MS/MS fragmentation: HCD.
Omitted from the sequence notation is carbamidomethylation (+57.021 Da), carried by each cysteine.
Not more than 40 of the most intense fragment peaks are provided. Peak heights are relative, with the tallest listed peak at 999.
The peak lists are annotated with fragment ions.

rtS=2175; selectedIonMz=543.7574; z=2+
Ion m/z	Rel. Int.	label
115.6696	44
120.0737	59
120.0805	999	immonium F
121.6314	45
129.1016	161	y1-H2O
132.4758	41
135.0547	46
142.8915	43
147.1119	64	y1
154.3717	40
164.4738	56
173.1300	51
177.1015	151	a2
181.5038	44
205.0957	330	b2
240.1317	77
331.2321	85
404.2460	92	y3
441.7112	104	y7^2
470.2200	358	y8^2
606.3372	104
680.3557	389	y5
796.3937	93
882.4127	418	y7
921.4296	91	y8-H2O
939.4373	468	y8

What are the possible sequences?
FGSDFEKEK [high, 99%]